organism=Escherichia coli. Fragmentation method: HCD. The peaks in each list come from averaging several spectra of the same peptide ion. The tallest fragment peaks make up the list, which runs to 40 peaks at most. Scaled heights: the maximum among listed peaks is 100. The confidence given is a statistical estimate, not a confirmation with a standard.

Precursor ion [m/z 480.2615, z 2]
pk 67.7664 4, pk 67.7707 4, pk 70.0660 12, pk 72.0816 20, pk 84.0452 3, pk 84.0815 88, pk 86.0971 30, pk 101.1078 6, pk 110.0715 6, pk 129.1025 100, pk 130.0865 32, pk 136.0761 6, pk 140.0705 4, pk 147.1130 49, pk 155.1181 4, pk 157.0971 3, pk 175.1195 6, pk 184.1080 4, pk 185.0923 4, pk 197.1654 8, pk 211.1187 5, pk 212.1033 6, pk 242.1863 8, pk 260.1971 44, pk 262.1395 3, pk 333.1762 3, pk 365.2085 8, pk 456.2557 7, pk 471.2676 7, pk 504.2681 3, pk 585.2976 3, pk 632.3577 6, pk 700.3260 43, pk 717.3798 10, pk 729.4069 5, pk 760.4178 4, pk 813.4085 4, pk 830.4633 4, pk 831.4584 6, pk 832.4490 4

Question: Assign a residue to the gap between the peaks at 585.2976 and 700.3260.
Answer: Peak-to-peak difference 115.0284; matches aspartate (D), residue mass 115.0269.

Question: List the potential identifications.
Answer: {"ARIDEDLK": "firm"}

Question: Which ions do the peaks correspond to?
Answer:
84.0452,immonium E-18
84.0815,immonium K-17
86.0971,immonium L/I
101.1078,immonium K
129.1025,y1-18
130.0865,y1-17
147.1130,y1
211.1187,b2-17
242.1863,y2-18
260.1971,y2
456.2557,b4
504.2681,y4
585.2976,b5
700.3260,b6
813.4085,b7

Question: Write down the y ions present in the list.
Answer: y1, y2 and y4.

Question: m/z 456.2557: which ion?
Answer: mz=456.2557; ion=b4; description=the first 4 residues (ARID), charge 1+

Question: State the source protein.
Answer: Antitoxin DinJ (dinJ, Q47150), residues 9 to 16.

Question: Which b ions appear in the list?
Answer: b4, b5, b6 and b7.